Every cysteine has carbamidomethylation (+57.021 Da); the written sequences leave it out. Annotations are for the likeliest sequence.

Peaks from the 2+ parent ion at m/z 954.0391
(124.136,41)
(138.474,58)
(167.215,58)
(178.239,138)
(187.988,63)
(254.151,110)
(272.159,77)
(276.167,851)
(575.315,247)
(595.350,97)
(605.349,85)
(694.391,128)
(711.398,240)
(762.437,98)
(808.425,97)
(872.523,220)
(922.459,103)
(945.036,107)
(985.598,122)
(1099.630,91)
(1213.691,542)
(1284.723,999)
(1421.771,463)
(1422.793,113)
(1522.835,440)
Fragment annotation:
- b3-18, 254.151
- b3, 272.159
- y2, 276.167
- y5, 575.315
- b6-18, 605.349
- b7, 694.391
- y13^2, 711.398
- b8, 808.425
- y8, 872.523
- b9, 922.459
- p-18^2, 945.036
- y9, 985.598
- y10, 1099.630
- y11, 1213.691
- y12, 1284.723
- y13, 1421.771
- y14, 1522.835
What it could be:
* ISALTHANNIALIIADTR - 99%
Mods: none | Monoisotopic mass: 1906.0636 Da | Matched intensity: 88% | Bonds covered: 10 of 17 | Neutral mass: 1906.064 Da | Order taken from the database: I1-A3, A11-I13, I14-D16, T17-R18

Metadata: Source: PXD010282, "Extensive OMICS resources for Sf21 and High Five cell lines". Species in the dataset: Spodoptera frugiperda and Trichoplusia ni. Conditions of this sample: strain: High Five; material: cells; extract: tryptic peptides, high pH reversed-phase prefractionated; method: MaxQuant Andromeda peak list, HCD FTMS. Digestion of the proteins employed trypsin. Charge deconvolution was applied to those fragments whose charge was readable.